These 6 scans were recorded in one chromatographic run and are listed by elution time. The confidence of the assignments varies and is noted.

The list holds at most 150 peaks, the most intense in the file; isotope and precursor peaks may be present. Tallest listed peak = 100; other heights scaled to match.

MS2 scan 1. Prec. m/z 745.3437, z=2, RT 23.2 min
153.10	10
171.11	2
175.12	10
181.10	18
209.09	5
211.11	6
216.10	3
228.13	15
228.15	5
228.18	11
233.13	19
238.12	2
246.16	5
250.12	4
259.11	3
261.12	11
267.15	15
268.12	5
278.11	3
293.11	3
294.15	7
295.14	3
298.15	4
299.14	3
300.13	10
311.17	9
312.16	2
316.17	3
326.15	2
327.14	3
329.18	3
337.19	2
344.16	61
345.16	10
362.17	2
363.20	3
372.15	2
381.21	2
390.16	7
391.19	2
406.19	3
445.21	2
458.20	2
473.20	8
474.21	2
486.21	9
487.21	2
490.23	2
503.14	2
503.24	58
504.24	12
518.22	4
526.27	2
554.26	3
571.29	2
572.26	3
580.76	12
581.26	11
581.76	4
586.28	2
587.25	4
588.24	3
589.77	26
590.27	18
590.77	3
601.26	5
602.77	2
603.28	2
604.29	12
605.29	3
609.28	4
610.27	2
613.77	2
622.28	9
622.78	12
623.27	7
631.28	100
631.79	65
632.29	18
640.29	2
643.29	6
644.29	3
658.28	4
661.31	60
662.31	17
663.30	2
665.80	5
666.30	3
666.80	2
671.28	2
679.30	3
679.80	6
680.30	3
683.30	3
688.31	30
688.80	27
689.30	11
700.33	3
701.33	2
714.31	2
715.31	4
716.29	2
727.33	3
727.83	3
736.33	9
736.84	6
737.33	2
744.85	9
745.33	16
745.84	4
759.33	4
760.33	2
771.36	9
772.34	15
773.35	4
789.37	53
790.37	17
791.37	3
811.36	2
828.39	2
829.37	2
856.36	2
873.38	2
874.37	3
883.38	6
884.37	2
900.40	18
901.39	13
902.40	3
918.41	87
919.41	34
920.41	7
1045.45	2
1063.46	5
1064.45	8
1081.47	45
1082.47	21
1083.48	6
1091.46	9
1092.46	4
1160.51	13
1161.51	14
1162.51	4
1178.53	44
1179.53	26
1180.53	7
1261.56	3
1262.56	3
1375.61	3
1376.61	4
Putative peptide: IN[Ammonia-loss]TPYEQGTPC[Carbamidomethyl]AR (prob. 70%)
Ion assignments: 175.12 (y1) | 246.16 (y2) | 406.19 (y3) | 503.24 (y4) | 604.29 (y5) | 661.31 (y6) | 789.37 (y7) | 918.41 (y8) | 1081.47 (y9) | 1178.53 (y10) | 589.77 (y10^2) | 640.29 (y11^2) | 211.11 (b2) | 312.16 (b3) | 829.37 (b7) | 486.21 (y4-NH3) | 586.28 (y5-H2O) | 643.29 (y6-H2O) | 771.36 (y7-H2O) | 772.34 (y7-NH3) | 900.40 (y8-H2O) | 1063.46 (y9-H2O) | 1064.45 (y9-NH3) | 1160.51 (y10-H2O) | 1161.51 (y10-NH3) | 580.76 (y10-H2O^2) | 1261.56 (y11-H2O) | 631.28 (y11-H2O^2) | 679.80 (y12-H2O^2) | 294.15 (b3-H2O) | 391.19 (b4-H2O) | 554.26 (b5-H2O) | 683.30 (b6-H2O) | 811.36 (b7-H2O) | 736.33 (p-H2O^2) | 233.13 (internal PY-CO) | 261.12 (internal PY) | 293.11 (internal YE) | 344.16 (internal TPY-H2O) | 362.17 (internal TPY) | 372.15 (internal PYE-H2O) | 390.16 (internal PYE) | 518.22 (internal PYEQ) | 345.16 (internal TPY-H2O iso1) | 504.24 (y4 iso1) | 581.26 (y10-H2O^2 iso1) | 581.76 (y10-H2O^2 iso2) | 590.27 (y10^2 iso1) | 590.77 (y10^2 iso2) | 605.29 (y5 iso1) | 631.79 (y11-H2O^2 iso1) | 632.29 (y11-H2O^2 iso2) | 644.29 (y6-H2O iso1) | 662.31 (y6 iso1) | 680.30 (y12-H2O^2 iso1) | 736.84 (p-H2O^2 iso1) | 737.33 (p-H2O^2 iso2) | 773.35 (y7-NH3 iso1) | 790.37 (y7 iso1) | 791.37 (y7 iso2) | 919.41 (y8 iso1) | 920.41 (y8 iso2) | 1082.47 (y9 iso1) | 1083.48 (y9 iso2) | 1162.51 (y10-NH3 iso1) | 1179.53 (y10 iso1) | 1180.53 (y10 iso2) | 1262.56 (y11-H2O iso1)

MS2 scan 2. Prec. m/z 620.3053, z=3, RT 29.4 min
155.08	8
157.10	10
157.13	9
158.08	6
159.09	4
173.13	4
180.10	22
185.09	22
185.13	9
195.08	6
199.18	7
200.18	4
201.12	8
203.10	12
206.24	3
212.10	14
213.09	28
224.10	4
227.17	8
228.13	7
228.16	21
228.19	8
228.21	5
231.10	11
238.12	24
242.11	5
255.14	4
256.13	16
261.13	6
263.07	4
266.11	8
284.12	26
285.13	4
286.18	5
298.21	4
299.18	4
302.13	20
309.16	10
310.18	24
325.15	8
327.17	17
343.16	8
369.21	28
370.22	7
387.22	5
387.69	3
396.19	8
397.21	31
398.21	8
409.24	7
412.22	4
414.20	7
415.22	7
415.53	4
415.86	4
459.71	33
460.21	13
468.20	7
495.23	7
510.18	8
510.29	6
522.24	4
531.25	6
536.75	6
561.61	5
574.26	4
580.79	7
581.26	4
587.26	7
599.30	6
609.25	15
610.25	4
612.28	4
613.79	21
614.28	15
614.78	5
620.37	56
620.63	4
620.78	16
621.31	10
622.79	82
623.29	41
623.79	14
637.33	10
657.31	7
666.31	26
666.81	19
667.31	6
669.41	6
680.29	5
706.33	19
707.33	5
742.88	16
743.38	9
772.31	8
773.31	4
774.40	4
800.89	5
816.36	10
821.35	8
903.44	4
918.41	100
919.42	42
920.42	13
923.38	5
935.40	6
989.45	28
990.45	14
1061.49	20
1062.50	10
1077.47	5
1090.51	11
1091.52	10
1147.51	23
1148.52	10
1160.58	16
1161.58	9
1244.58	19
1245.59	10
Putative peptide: ETALLSPGTAPDC[Carbamidomethyl]HVYK (prob. 99%)
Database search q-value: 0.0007; From protein: Kazal-like domain-containing protein (LOC102149479, A0A9L0S0X5); Residues: 23-39
Ion assignments: 310.18 (y2) | 409.24 (y3) | 706.33 (y5) | 821.35 (y6) | 918.41 (y7) | 459.71 (y7^2) | 989.45 (y8) | 495.23 (y8^2) | 1090.51 (y9) | 1147.51 (y10) | 574.26 (y10^2) | 1244.58 (y11) | 622.79 (y11^2) | 666.31 (y12^2) | 231.10 (b2) | 302.13 (b3) | 415.22 (b4) | 536.75 (y9-H2O^2) | 613.79 (y11-H2O^2) | 657.31 (y12-H2O^2) | 213.09 (b2-H2O) | 284.12 (b3-H2O) | 397.21 (b4-H2O) | 510.29 (b5-H2O) | 203.10 (a2) | 387.22 (a4) | 155.08 (internal PG) | 157.10 (internal SP-CO) | 157.13 (internal AL-CO) | 173.13 (internal LS-CO) | 185.09 (internal SP) | 185.13 (internal AL) | 199.18 (internal LL-CO) | 201.12 (internal LS) | 224.10 (internal SPG-H2O) | 227.17 (internal LL) | 238.12 (internal PGT-H2O) | 242.11 (internal SPG) | 256.13 (internal PGT) | 286.18 (internal TAL) | 298.21 (internal ALL) | 327.17 (internal PGTA) | 343.16 (internal SPGT) | 510.18 (internal PDC[Carbamidomethyl]H) | 609.25 (internal PDC[Carbamidomethyl]HV) | 772.31 (internal PDC[Carbamidomethyl]HVY) | 285.13 (b3-H2O iso1) | 398.21 (b4-H2O iso1) | 460.21 (y7^2 iso1) | 610.25 (internal PDC[Carbamidomethyl]HV iso1) | 614.28 (y11-H2O^2 iso1) | 614.78 (y11-H2O^2 iso2) | 623.29 (y11^2 iso1) | 623.79 (y11^2 iso2) | 666.81 (y12^2 iso1) | 667.31 (y12^2 iso2) | 707.33 (y5 iso1) | 773.31 (internal PDC[Carbamidomethyl]HVY iso1) | 919.42 (y7 iso1) | 920.42 (y7 iso2) | 990.45 (y8 iso1) | 1091.52 (y9 iso1) | 1148.52 (y10 iso1)

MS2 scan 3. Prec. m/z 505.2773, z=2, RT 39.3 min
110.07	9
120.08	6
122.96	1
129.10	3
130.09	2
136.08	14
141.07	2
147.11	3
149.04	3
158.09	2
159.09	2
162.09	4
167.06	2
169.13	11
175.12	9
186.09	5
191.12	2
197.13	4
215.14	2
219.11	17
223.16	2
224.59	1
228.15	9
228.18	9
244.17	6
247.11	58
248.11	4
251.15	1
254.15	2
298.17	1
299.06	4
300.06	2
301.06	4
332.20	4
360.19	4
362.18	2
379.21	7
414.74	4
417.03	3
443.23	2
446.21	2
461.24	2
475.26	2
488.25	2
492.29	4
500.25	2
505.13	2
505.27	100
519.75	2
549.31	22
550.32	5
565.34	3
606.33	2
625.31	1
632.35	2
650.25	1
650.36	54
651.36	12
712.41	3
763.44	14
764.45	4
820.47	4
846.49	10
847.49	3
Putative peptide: [Delta:H(2)C(2)]-YGITGIGFR (prob. 85%)
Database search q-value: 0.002; From protein: Jacalin-type lectin domain-containing protein (A0A3Q2GSZ5); Residues: 278-286
Ion assignments: 175.12 (y1) | 379.21 (y3) | 492.29 (y4) | 549.31 (y5) | 650.36 (y6) | 763.44 (y7) | 820.47 (y8) | 247.11 (b2) | 360.19 (b3) | 461.24 (b4) | 158.09 (y1-NH3) | 362.18 (y3-NH3) | 475.26 (y4-NH3) | 632.35 (y6-H2O) | 443.23 (b4-H2O) | 500.25 (b5-H2O) | 162.09 (a1) | 219.11 (a2) | 332.20 (a3) | 505.27 (p^2) | 197.13 (internal IT-H2O) | 215.14 (internal IT) | 120.08 (imm. F) | 136.08 (imm. Y) | 248.11 (b2 iso1) | 550.32 (y5 iso1) | 651.36 (y6 iso1) | 764.45 (y7 iso1)

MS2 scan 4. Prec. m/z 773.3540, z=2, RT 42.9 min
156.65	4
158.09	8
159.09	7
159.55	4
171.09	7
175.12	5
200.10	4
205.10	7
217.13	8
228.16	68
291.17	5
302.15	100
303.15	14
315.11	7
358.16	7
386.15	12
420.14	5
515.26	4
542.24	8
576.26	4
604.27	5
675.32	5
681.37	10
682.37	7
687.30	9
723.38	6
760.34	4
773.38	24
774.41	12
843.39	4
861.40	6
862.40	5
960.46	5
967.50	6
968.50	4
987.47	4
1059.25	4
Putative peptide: LAC[Carbamidomethyl]C[Carbamidomethyl]VVGVC[Carbamidomethyl]GPAPW (prob. 90%)
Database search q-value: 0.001; From protein: Superoxide dismutase [Cu-Zn] (SOD3, A0A9L0SUY6); Residues: 261-274
Ion assignments: 205.10 (y1) | 302.15 (y2) | 687.30 (y6) | 843.39 (y8) | 604.27 (b5) | 760.34 (b7) | 315.11 (internal C[Carbamidomethyl]GP) | 386.15 (internal C[Carbamidomethyl]GPA) | 420.14 (internal C[Carbamidomethyl]C[Carbamidomethyl]V) | 159.09 (imm. W) | 303.15 (y2 iso1)

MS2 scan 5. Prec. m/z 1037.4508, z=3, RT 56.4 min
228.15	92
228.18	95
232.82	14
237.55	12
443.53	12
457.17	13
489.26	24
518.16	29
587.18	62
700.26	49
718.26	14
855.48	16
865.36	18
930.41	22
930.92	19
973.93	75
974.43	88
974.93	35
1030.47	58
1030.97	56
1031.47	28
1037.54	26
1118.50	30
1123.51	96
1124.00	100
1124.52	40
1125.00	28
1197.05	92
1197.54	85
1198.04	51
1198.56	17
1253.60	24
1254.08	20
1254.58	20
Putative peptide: C[Pyro-carbamidomethyl]TTDGSLFWISWC[Carbamidomethyl]SVTTSYDRDGAWR (prob. 35%)
Ion assignments: 489.26 (y4) | 930.41 (y15^2) | 973.93 (y16^2) | 1030.47 (y17^2) | 1123.51 (y18^2) | 1197.05 (y19^2) | 1253.60 (y20^2) | 518.16 (b5) | 718.26 (b7) | 865.36 (b8) | 587.18 (b6-H2O) | 700.26 (b7-H2O) | 930.92 (y15^2 iso1) | 974.43 (y16^2 iso1) | 974.93 (y16^2 iso2) | 1030.97 (y17^2 iso1) | 1031.47 (y17^2 iso2) | 1124.00 (y18^2 iso1)

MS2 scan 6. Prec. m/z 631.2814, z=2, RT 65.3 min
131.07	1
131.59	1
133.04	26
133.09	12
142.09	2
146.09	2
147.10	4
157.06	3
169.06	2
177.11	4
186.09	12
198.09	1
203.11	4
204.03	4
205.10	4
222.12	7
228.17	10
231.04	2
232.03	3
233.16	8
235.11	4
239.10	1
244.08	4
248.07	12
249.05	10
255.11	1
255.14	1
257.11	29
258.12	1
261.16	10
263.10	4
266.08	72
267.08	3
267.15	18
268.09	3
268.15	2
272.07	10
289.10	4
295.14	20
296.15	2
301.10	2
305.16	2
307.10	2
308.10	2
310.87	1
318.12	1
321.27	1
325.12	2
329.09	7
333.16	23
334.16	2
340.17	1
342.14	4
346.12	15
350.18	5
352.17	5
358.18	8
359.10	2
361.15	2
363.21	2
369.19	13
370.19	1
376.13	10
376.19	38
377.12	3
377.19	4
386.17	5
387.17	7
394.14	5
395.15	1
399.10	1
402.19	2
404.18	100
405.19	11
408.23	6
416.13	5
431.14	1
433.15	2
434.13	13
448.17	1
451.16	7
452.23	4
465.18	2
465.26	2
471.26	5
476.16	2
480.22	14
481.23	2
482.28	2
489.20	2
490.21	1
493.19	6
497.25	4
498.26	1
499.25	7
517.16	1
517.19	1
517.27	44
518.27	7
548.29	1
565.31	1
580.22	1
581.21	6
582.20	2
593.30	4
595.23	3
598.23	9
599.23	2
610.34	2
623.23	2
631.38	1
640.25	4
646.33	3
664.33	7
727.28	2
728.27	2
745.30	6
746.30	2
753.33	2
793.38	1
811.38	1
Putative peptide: [Formyl]-LDFLFFGQC[Carbamidomethyl]S (prob. 90%)
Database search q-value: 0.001; From protein: Kazal-like domain-containing protein (LOC106781590, A0A3Q2I1A3); Residues: 160-169
Ion assignments: 266.08 (y2) | 394.14 (y3) | 451.16 (y4) | 598.23 (y5) | 745.30 (y6) | 142.09 (b1) | 257.11 (b2) | 404.18 (b3) | 517.27 (b4) | 664.33 (b5) | 248.07 (y2-H2O) | 376.13 (y3-H2O) | 377.12 (y3-NH3) | 433.15 (y4-H2O) | 434.13 (y4-NH3) | 580.22 (y5-H2O) | 581.21 (y5-NH3) | 727.28 (y6-H2O) | 728.27 (y6-NH3) | 239.10 (b2-H2O) | 386.17 (b3-H2O) | 499.25 (b4-H2O) | 646.33 (b5-H2O) | 376.19 (a3) | 186.09 (internal GQ) | 205.10 (internal FG) | 233.16 (internal FL-CO) | 235.11 (internal DF-CO) | 261.16 (internal FL) | 263.10 (internal DF) | 267.15 (internal FF-CO) | 289.10 (internal QC[Carbamidomethyl]) | 295.14 (internal FF) | 333.16 (internal FGQ) | 346.12 (internal GQC[Carbamidomethyl]) | 352.17 (internal FFG) | 408.23 (internal FLF) | 480.22 (internal FFGQ) | 493.19 (internal FGQC[Carbamidomethyl]) | 133.04 (imm. C(cam)) | 258.12 (b2 iso1) | 267.08 (y2 iso1) | 268.15 (internal FF-CO iso1) | 296.15 (internal FF iso1) | 334.16 (internal FGQ iso1) | 377.19 (a3 iso1) | 395.15 (y3 iso1) | 405.19 (b3 iso1) | 481.23 (internal FFGQ iso1) | 518.27 (b4 iso1) | 599.23 (y5 iso1) | 746.30 (y6 iso1)

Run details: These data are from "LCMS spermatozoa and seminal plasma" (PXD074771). Derived from Equus caballus. Paired proteomic comparison of seminal plasma and spermatozoa fractions obtained from the same ejaculates of adult stallions. The aim is to compare abundance-based functional specialization between the two semen compartments. Protein digestion was performed with trypsin. Spectra from Q Exactive HF, fragmentation method HCD.